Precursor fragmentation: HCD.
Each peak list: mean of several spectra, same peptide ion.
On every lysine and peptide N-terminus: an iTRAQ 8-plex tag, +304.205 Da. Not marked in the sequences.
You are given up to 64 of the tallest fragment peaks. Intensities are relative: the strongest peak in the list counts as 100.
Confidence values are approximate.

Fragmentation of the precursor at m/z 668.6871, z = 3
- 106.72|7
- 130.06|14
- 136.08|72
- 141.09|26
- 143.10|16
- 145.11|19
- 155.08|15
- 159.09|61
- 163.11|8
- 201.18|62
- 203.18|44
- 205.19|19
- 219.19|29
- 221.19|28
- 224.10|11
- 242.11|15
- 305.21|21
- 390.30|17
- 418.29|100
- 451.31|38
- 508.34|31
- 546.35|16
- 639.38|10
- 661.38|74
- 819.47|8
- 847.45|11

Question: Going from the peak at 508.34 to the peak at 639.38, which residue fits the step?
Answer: Observed 131.04, residue mass 131.04, matched to methionine (M).

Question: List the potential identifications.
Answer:
#1 LQDWYNPGSMGK (prob. 0.99)

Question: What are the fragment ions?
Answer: 451.31 [y1+], 508.34 [y2+], 639.38 [y3+], 418.29 [b1+], 546.35 [b2+], 661.38 [b3+], 847.45 [b4+], 390.30 [a1+], 819.47 [a4+], 155.08 [int PG], 224.10 [int PGS-H2O], 242.11 [int PGS], 136.08 [immonium Y], 159.09 [immonium W], 305.21 [intact tag]

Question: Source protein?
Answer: Photosystem I chlorophyll a/b-binding protein 3-1, chloroplastic (LHCA3, Q9SY97), residues 171 to 182.

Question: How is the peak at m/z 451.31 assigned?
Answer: m/z: 451.31 | Ion: y1+ | Description: the last residue (K), charge 1+

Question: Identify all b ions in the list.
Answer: b1, b2, b3 and b4.

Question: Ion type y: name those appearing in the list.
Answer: y1, y2 and y3.